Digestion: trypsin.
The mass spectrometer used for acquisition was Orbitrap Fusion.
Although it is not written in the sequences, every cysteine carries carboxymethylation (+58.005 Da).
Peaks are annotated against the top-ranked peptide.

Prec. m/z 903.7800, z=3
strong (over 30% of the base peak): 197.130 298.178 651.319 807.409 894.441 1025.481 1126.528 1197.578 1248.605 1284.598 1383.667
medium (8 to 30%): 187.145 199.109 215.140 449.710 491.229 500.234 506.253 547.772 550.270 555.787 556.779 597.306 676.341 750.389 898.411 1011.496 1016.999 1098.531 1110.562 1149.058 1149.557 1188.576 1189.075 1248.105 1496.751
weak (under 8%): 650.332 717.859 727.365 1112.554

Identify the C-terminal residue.
R (arginine).

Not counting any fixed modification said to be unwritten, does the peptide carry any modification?
Modifications to report: none.

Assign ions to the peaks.
550.27 y4
651.32 y5
750.39 y6
807.41 y7
894.44 y8
1025.48 y9
1126.53 y10
1197.58 y11
1284.60 y12
1383.67 y13
1496.75 y14
1017.00 y19 2+
1098.53 y20 2+
1149.06 y21 2+
1248.11 y23 2+
215.14 b2
1188.58 y22-H2O 2+
1189.08 y22-NH3 2+
197.13 b2-H2O
298.18 b3-H2O
187.15 a2
199.11 internal-TP
1149.56 y21 2+ iso1
1248.61 y23 2+ iso1

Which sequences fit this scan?
LTTPTYGDLNHLVSATMSGVTTCLR
Est. probability: 0.99

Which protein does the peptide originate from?
Tubulin beta chain (TUBB, Q767L7), residues 217 to 241; number of other genes with the same peptide: 69.

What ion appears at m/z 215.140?
m/z 215.140 is identified as b2, representing the first 2 residues (LT), charge 1+.

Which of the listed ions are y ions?
y4, y5, y6, y7, y8, y9, y10, y11, y12, y13, y14, y19, y20, y21 and y23.

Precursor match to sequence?
The m/z should be 903.7789 in theory, so the error is +1.2 ppm.